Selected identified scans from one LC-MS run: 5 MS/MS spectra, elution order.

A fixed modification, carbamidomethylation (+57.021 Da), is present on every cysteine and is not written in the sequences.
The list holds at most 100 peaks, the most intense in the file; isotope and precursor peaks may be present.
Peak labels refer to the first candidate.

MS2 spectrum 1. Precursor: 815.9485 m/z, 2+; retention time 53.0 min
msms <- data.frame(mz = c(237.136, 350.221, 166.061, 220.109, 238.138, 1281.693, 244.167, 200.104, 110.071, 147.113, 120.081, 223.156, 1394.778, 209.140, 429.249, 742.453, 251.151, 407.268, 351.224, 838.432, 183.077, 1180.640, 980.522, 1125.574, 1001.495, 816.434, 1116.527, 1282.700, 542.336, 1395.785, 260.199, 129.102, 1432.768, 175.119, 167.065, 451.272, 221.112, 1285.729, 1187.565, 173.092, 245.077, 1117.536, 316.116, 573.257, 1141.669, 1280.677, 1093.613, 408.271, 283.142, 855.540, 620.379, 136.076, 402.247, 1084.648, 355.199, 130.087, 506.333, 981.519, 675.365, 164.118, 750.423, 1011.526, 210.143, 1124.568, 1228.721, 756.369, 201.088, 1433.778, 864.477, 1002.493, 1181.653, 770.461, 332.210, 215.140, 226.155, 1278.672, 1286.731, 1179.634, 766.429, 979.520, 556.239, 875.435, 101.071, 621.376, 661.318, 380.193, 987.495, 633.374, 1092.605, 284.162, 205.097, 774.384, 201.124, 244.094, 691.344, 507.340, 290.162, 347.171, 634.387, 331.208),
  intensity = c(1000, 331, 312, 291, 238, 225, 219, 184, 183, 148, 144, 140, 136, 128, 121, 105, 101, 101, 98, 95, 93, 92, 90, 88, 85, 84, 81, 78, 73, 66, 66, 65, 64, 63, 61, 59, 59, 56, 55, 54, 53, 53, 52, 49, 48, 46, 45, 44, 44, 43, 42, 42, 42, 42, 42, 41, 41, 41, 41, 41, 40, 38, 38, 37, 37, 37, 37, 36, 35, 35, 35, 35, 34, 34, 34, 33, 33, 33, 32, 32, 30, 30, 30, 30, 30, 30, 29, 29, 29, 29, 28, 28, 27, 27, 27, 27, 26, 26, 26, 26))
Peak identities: y1+ = 147.113 | y2+ = 260.199 | y3+ = 407.268 | y4+ = 506.333 | y5+ = 620.379 | y8+ = 979.520 | y9+ = 1092.605 | y10+ = 1179.634 | y11+ = 1280.677 | b2+ = 237.136 | b3+ = 350.221 | b4+ = 451.272 | b10+ = 1124.568 | y1-H2O+ = 129.102 | y1-NH3+ = 130.087 | b3-H2O+ = 332.210 | b6-H2O+ = 633.374 | a2+ = 209.140 | imm. H = 110.071 | imm. F = 120.081 | a2+ iso1 = 210.143 | b2+ iso1 = 238.138 | b3+ iso1 = 351.224 | y3+ iso1 = 408.271 | y4+ iso1 = 507.340 | y8+ iso1 = 980.522 | y8+ iso2 = 981.519 | y9+ iso1 = 1093.613 | b10+ iso1 = 1125.574 | y10+ iso1 = 1180.640 | y10+ iso2 = 1181.653
Peptide candidates: {"VHITSITEENVFIK picked at isotope +1": "99%"}

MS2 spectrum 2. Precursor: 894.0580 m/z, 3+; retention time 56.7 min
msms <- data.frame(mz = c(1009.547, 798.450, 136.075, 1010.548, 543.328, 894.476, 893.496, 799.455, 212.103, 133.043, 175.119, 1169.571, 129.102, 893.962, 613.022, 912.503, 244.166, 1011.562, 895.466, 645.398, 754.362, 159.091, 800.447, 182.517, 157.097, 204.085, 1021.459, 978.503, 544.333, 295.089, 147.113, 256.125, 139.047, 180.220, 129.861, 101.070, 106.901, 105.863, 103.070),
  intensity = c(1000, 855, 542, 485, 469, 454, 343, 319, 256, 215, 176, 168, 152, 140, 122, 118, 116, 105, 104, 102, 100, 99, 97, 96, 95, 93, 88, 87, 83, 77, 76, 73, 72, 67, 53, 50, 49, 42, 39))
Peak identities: y1+ = 175.119 | y5+ = 543.328 | y8+ = 798.450 | y10+ = 1009.547 | y11+ = 1169.571 | b7-H2O+ = 754.362 | int PN = 212.103 | imm. Q = 101.070 | imm. C(cam) = 133.043 | imm. Y = 136.075 | imm. W = 159.091 | y5+ iso1 = 544.333 | y8+ iso1 = 799.455 | y10+ iso1 = 1010.548
Peptide candidates: {"WDGQTAICDDGAGYCPNPGTPIGTR picked at isotope +1": "90%"}

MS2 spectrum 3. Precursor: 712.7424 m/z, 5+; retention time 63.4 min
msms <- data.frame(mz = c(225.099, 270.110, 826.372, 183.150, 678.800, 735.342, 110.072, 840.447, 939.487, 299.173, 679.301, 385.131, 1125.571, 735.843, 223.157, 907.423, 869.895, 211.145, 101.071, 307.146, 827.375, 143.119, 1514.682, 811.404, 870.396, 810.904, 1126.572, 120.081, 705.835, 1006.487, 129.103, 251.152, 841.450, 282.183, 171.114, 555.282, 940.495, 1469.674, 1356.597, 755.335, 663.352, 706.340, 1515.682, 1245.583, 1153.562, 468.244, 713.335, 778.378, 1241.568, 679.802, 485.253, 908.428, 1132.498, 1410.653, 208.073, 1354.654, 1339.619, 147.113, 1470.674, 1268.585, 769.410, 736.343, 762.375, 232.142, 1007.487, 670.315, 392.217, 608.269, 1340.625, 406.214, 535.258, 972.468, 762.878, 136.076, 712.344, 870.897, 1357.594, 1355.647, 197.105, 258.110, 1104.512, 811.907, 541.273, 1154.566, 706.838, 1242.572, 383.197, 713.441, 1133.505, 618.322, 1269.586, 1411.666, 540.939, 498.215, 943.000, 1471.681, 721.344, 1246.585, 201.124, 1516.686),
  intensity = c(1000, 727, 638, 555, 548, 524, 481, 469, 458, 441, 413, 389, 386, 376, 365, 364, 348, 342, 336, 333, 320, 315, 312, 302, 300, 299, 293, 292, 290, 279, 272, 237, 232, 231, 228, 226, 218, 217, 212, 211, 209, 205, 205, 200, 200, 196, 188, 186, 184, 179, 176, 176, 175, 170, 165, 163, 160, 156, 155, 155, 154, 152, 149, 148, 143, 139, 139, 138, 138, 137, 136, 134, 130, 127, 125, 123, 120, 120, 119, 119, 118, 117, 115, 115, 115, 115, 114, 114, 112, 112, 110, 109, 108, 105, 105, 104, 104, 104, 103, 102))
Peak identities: y1+ = 147.113 | y2+ = 307.146 | y3+ = 406.214 | y4+ = 535.258 | y5+ = 663.352 | y6+ = 778.378 | y7+ = 907.423 | y8+ = 1006.487 | y9+ = 1153.562 | y10+ = 1268.585 | y11+ = 1339.619 | y11++ = 670.315 | y12+ = 1410.653 | y12++ = 705.835 | y13++ = 762.375 | y14++ = 810.904 | y14+++ = 540.939 | b2+ = 225.099 | b3+ = 385.131 | b4+ = 498.215 | b11+ = 1356.597 | b11++ = 678.800 | b12+ = 1469.674 | b12++ = 735.342 | b15++ = 869.895 | y1-H2O+ = 129.103 | a2+ = 197.105 | int LP-CO = 183.150 | int LS = 201.124 | int LP = 211.145 | int AAD = 258.110 | int PGD = 270.110 | int PLA = 282.183 | int LPGD = 383.197 | int PLAAD = 468.244 | imm. H = 110.072 | imm. F = 120.081 | y14+++ iso1 = 541.273 | b11++ iso1 = 679.301 | b11++ iso2 = 679.802 | y12++ iso1 = 706.340 | y12++ iso2 = 706.838 | b12++ iso1 = 735.843 | b12++ iso2 = 736.343 | y13++ iso1 = 762.878 | y14++ iso1 = 811.404 | y14++ iso2 = 811.907 | b15++ iso1 = 870.396 | b15++ iso2 = 870.897 | y7+ iso1 = 908.428 | y8+ iso1 = 1007.487 | y9+ iso1 = 1154.566 | y10+ iso1 = 1269.586 | y11+ iso1 = 1340.625 | b11+ iso1 = 1357.594 | y12+ iso1 = 1411.666 | b12+ iso1 = 1470.674 | b12+ iso2 = 1471.681
Peptide candidates: {"SHCLTEVERDELPGDLSPLAADFVEDKEVCK picked at isotope +1": "99%"}

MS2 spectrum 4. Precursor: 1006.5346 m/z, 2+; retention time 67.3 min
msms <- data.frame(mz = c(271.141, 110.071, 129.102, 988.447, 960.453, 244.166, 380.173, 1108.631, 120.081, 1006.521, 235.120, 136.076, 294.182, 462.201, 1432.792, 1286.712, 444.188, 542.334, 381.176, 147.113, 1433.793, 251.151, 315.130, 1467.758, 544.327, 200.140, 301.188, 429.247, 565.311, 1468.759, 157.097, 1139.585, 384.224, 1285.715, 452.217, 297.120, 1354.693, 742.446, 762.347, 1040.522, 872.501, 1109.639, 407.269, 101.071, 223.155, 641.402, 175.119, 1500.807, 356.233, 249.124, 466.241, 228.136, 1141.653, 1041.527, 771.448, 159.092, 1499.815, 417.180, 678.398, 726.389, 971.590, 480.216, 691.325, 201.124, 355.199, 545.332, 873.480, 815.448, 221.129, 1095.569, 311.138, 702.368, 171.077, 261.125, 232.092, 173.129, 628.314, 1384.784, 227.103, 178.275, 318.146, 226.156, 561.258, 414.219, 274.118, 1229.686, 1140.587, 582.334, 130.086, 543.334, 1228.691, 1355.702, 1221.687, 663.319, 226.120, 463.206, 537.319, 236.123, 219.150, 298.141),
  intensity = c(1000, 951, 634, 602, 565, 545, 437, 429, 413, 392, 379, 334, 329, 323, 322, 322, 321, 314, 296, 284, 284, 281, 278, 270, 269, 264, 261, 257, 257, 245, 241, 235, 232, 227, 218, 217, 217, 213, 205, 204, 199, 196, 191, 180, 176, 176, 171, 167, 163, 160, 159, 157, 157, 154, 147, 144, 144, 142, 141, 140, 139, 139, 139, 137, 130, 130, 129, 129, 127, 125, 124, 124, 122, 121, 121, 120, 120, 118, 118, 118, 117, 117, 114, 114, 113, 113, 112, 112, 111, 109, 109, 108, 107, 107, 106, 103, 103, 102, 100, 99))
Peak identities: y1+ = 147.113 | y2+ = 294.182 | y3+ = 407.269 | y4+ = 544.327 | y6+ = 771.448 | y7+ = 872.501 | y9+ = 1108.631 | y11+ = 1384.784 | y12+ = 1499.815 | b2+ = 157.097 | b3+ = 271.141 | b4+ = 384.224 | b9+ = 1040.522 | b10+ = 1139.585 | b12+ = 1354.693 | b13+ = 1467.758 | y1-NH3+ = 130.086 | a2+ = 129.102 | a4+ = 356.233 | int TNIH = 466.241 | imm. Q = 101.071 | imm. H = 110.071 | imm. F = 120.081 | imm. Y = 136.076 | y4+ iso1 = 545.332 | b9+ iso1 = 1041.527 | y9+ iso1 = 1109.639 | b10+ iso1 = 1140.587 | b12+ iso1 = 1355.702 | b13+ iso1 = 1468.759 | y12+ iso1 = 1500.807
Peptide candidates: {"GVNLQDYLHVTNIHLFK picked at isotope +1": "90%"}

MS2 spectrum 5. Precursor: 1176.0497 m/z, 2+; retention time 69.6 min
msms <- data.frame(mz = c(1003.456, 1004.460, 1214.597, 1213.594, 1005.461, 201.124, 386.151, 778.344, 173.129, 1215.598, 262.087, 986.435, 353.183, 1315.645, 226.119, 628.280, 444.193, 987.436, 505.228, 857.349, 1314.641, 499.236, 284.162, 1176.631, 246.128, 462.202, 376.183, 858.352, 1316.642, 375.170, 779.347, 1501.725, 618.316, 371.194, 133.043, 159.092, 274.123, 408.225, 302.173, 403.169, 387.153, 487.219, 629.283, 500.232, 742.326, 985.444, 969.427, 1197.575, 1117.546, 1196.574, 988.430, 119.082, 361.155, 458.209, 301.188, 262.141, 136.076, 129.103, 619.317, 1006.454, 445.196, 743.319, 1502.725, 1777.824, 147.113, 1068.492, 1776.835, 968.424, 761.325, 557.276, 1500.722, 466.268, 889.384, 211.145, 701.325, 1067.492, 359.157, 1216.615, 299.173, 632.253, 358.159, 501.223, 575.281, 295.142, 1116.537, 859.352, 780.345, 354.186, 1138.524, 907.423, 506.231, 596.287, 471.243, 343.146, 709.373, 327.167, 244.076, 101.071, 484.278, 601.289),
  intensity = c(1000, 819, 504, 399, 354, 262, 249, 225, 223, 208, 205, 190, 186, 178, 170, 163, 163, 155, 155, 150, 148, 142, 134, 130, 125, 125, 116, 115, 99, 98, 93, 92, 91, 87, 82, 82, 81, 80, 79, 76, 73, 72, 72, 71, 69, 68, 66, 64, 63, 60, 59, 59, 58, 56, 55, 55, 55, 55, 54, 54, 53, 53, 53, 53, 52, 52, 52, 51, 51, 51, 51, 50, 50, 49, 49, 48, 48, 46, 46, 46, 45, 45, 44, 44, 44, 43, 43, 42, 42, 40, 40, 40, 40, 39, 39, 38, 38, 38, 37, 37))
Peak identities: y1+ = 147.113 | y2+ = 262.141 | y3+ = 376.183 | y4+ = 505.228 | y5+ = 618.316 | y6+ = 778.344 | y8+ = 1003.456 | y9+ = 1116.537 | y10+ = 1213.594 | y11+ = 1314.641 | y12+ = 1500.722 | b2+ = 201.124 | b3+ = 302.173 | b4+ = 462.202 | b5+ = 575.281 | y1-H2O+ = 129.103 | y3-NH3+ = 359.157 | y4-H2O+ = 487.219 | y5-NH3+ = 601.289 | y6-NH3+ = 761.325 | y7-NH3+ = 889.384 | y8-H2O+ = 985.444 | y8-NH3+ = 986.435 | y10-NH3+ = 1196.574 | b3-H2O+ = 284.162 | b4-H2O+ = 444.193 | b5-H2O+ = 557.276 | b7-H2O+ = 701.325 | a2+ = 173.129 | int PL = 211.145 | int PQ = 226.119 | int TC-H2O = 244.076 | int CI-CO = 246.128 | int TC = 262.087 | int CI = 274.123 | int CIS-H2O = 343.146 | int CIS = 361.155 | int ITC = 375.170 | int PQC = 386.151 | int CIE = 403.169 | int LPQC = 499.236 | int PLPQC = 596.287 | int PQCIE = 628.280 | int PLPQCI = 709.373 | int PQCIEN = 742.326 | imm. Q = 101.071 | imm. C(cam) = 133.043 | imm. W = 159.092 | int PQC iso1 = 387.153 | b4-H2O+ iso1 = 445.196 | y4+ iso1 = 506.231 | y5+ iso1 = 619.317 | int PQCIE iso1 = 629.283 | y6+ iso1 = 779.347 | y6+ iso2 = 780.345 | y8-NH3+ iso1 = 987.436 | y8+ iso1 = 1004.460 | y8+ iso2 = 1005.461 | y9+ iso1 = 1117.546 | y10-NH3+ iso1 = 1197.575 | y10+ iso1 = 1214.597 | y10+ iso2 = 1215.598 | y11+ iso1 = 1315.645 | y11+ iso2 = 1316.642 | y12+ iso1 = 1501.725 | y12+ iso2 = 1502.725
Peptide candidates: {"SITCISGMWTPLPQCIENDK picked at isotope +1": "99%"}

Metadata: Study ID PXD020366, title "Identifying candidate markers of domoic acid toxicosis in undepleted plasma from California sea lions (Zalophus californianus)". Organism(s): Zalophus californianus. Plasma diluted, reduced (DTT), alkylated (chloroacetamide), LysC/trypsin digested, C18 spin-column cleanup; nanoLC C18 65 min gradient on Orbitrap Fusion Lumos, positive mode, data-dependent HCD, high-resolution MS1 and MS2, label-free MS1 quantification. The digesting enzyme was trypsin. Instrument: Orbitrap Fusion Lumos.